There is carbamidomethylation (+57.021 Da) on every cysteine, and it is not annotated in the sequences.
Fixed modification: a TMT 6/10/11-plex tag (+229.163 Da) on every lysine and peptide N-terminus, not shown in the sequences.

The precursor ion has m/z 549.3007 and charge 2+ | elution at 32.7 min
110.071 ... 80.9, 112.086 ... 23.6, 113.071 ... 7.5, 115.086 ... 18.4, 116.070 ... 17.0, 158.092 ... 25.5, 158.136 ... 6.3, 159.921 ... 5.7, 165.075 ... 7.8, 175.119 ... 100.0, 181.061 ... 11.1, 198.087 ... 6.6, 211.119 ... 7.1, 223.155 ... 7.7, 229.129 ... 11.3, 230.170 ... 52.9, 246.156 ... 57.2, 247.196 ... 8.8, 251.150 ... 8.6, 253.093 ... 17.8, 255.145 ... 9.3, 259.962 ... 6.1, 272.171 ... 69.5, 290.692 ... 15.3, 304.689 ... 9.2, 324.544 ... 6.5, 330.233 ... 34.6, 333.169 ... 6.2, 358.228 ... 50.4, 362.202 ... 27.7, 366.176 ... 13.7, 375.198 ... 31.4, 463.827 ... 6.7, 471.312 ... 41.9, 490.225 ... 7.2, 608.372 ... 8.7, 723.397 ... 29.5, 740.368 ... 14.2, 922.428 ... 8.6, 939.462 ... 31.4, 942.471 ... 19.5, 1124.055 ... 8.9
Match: QLHDEAR (confident, 99%)
Modified residues: only the fixed ones; Precursor error: +3.7 ppm; Bond coverage: 6 of 6; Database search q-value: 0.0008; Measured neutral mass: 1096.587 Da; Residues whose order the peaks leave open: none
Annotated peaks:
- y1, 175.119
- H immonium, 110.071
- y2, 246.156
- intact tag, 230.170
- b1, 358.228
- b2, 471.312
- a1, 330.233
- y3, 375.198
- b4, 723.397
- b4^2, 362.202
- y1-NH3, 158.092
- R-NH3 immonium, 112.086
- int HD, 253.093
- y6, 740.368
- int LHD, 366.176
- y2-NH3, 229.129
- b3, 608.372
- int LH, 251.150
- int LH-CO, 223.155
- y4, 490.225

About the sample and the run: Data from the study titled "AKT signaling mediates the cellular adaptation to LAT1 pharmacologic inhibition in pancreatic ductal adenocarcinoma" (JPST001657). Origin (species): Homo sapiens. The digesting enzyme was trypsin. The instrument in this experiment was Q Exactive.